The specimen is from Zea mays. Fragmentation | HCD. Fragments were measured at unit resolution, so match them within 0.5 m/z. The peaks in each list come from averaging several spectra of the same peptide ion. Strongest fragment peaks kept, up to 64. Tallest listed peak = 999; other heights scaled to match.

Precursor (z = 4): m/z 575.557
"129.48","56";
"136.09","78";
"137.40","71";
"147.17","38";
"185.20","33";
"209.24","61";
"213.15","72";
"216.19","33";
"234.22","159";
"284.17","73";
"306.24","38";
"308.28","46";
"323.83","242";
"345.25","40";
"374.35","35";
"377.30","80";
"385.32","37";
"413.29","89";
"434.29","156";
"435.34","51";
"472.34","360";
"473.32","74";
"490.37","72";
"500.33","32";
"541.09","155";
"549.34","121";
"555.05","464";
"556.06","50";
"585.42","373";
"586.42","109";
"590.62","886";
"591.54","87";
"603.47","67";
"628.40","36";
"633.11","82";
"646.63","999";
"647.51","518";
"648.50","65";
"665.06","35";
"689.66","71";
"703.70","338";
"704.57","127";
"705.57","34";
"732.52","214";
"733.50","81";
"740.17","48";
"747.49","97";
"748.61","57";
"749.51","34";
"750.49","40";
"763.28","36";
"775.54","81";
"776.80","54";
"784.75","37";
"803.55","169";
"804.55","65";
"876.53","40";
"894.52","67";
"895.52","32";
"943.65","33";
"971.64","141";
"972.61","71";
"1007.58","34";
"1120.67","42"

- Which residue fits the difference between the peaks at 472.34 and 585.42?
  Gap of 113.08 observed, consistent with residue mass 113.08 for leucine or isoleucine (L/I).

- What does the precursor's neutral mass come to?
  The value is 2298.199 Da, the product of (m/z − 1.00728) and 4.

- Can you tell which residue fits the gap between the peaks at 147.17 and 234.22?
  The difference is 87.05, which corresponds to serine (S), residue mass 87.03.

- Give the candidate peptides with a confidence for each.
  RSLDLFAPAHALLFTPDAESK, secure, 99%

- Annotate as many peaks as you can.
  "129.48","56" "unassigned";
"136.09","78" "unassigned";
"137.40","71" "unassigned";
"147.17","38" "y1";
"185.20","33" "unassigned";
"209.24","61" "unassigned";
"213.15","72" "unassigned";
"216.19","33" "unassigned";
"234.22","159" "y2";
"284.17","73" "unassigned";
"306.24","38" "unassigned";
"308.28","46" "unassigned";
"323.83","242" "y6^2+";
"345.25","40" "y3-18";
"374.35","35" "y7^2+";
"377.30","80" "unassigned";
"385.32","37" "unassigned";
"413.29","89" "unassigned";
"434.29","156" "y4";
"435.34","51" "y4 M+1";
"472.34","360" "b4";
"473.32","74" "b4 M+1";
"490.37","72" "unassigned";
"500.33","32" "unassigned";
"541.09","155" "unassigned";
"549.34","121" "y5";
"555.05","464" "b10^2+";
"556.06","50" "unassigned";
"585.42","373" "b5";
"586.42","109" "b5 M+1";
"590.62","886" "b11^2+";
"591.54","87" "unassigned";
"603.47","67" "unassigned";
"628.40","36" "y6-18";
"633.11","82" "unassigned";
"646.63","999" "unassigned";
"647.51","518" "unassigned";
"648.50","65" "unassigned";
"665.06","35" "y12^2+";
"689.66","71" "unassigned";
"703.70","338" "b13^2+";
"704.57","127" "unassigned";
"705.57","34" "unassigned";
"732.52","214" "b6";
"733.50","81" "b6 M+1";
"740.17","48" "unassigned";
"747.49","97" "y7";
"748.61","57" "y7 M+1";
"749.51","34" "unassigned";
"750.49","40" "unassigned";
"763.28","36" "unassigned";
"775.54","81" "a7 or y15-18^2+";
"776.80","54" "unassigned";
"784.75","37" "unassigned";
"803.55","169" "b7";
"804.55","65" "b7 M+1";
"876.53","40" "unassigned";
"894.52","67" "y8";
"895.52","32" "y8 M+1";
"943.65","33" "a9";
"971.64","141" "b9";
"972.61","71" "b9 M+1";
"1007.58","34" "y9";
"1120.67","42" "y10"